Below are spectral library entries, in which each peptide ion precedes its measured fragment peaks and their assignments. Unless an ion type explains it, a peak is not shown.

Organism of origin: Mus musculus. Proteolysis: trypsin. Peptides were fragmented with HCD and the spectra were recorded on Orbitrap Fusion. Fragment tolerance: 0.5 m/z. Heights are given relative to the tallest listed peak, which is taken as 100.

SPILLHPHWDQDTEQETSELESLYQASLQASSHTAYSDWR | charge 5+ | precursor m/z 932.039
136.0 35 immonium Y
175.1 6 y(1)
181.1 8 y(2)++
298.2 7 b(3)
361.2 73 y(2)
362.2 17 y(2) M+1
411.2 8 b(4)
524.3 10 b(5)
563.3 18 y(4)
661.4 19 b(6)
726.4 12 y(5)
761.6 17 y(13)++ or y(20)-H2O+++
771.2 14 b(13)++
797.4 18 y(6)
805.2 45 y(14)++ or y(21)+++
835.7 34 b(14)++
840.6 63 y(15)++
895.7 26 b(8)
896.6 29 b(23)+++
899.7 51 b(15)++
904.6 43 y(16)++
964.3 46 b(16)++
986.3 100 y(17)++
1014.7 29 b(17)++
1086.3 45 y(19)++
1122.8 82 b(19)++ or y(9)
1179.4 27 b(20)++
1209.5 20 y(10)
1243.8 23 b(21)++
1278.3 37 b(22)-H2O++
1334.9 10 b(23)-H2O++
1408.7 6 y(12)
P(correct): 99%

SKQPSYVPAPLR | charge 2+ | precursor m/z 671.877
136.1 19 immonium Y
175.1 5 y(1)
198.1 6 b(2)-H2O
216.2 34 b(2)
326.2 12 b(3)-H2O
344.2 36 b(3)
385.2 3 y(3)
441.2 2 b(4)
553.4 34 y(5)
554.4 8 y(5) M+1
555.4 24 y(10)-H2O++
652.4 7 y(6)
772.4 3 b(7)-H2O
790.4 4 b(7)
815.5 7 y(7)
816.5 4 y(7) M+1
902.5 6 y(8)
999.6 100 y(9)
1000.6 63 y(9) M+1
1110.6 4 y(10)-NH3
1127.6 7 y(10)
P(correct): 99%